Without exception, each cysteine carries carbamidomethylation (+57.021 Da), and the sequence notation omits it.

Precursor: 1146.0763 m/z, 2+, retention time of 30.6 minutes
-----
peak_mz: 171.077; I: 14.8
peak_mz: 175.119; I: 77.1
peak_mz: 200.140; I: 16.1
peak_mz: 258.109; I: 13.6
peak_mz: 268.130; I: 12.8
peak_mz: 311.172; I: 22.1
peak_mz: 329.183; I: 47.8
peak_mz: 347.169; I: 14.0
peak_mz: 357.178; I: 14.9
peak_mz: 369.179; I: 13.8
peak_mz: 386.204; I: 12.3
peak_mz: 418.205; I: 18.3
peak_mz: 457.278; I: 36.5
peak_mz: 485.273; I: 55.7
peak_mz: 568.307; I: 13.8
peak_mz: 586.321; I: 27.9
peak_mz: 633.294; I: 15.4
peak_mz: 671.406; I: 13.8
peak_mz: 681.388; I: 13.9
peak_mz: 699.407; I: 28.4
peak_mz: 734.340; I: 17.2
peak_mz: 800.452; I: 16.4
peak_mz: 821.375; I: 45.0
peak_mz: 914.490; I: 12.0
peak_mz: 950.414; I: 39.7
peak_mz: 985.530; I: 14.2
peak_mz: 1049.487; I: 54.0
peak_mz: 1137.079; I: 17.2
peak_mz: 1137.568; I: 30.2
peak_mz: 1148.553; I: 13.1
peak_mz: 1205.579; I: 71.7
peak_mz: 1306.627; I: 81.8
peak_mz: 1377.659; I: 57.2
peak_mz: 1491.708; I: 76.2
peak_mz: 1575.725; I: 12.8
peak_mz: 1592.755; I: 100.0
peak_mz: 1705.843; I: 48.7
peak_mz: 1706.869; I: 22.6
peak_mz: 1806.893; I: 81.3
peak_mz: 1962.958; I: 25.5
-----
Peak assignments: y1 175.12, b2 200.14, internal AEG 258.11, b3-H2O 311.17, b3 329.18, y3 347.17, internal AEGV 357.18, b4-NH3 369.18, b4 386.20, y4 418.21, a5 457.28, b5 485.27, b6-H2O 568.31, b6 586.32, y6 633.29, a7 671.41, b7-H2O 681.39, b7 699.41, y7 734.34, b8 800.45, y8 821.38, b9 914.49, y9 950.41, b10 985.53, y10 1049.49, precursor-H2O 2+ 1137.08, precursor-NH3 2+ 1137.57, y11 1148.55, y12 1205.58, y13 1306.63, y14 1377.66, y15 1491.71, y16-NH3 1575.73, y16 1592.76, y17 1705.84, y18 1806.89, y20 1962.96
Sequence: KAEGVTLTNATGVVESTSQAGDR
Confidence: 99%
Alternative assignments: none
PTMs: none
Calculated mass: 2290.1401 Da
Share of listed intensity explained: 96%
Neutral mass: 2290.138 Da

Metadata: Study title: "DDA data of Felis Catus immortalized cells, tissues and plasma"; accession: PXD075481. The sample is from Felis catus. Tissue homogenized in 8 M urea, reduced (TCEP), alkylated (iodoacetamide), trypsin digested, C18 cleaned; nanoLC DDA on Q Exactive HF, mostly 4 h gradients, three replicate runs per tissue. Conditions of this sample: material: brain tissue; health: healthy. The peptides result from digestion with trypsin. Instrument: Q Exactive HF, HCD.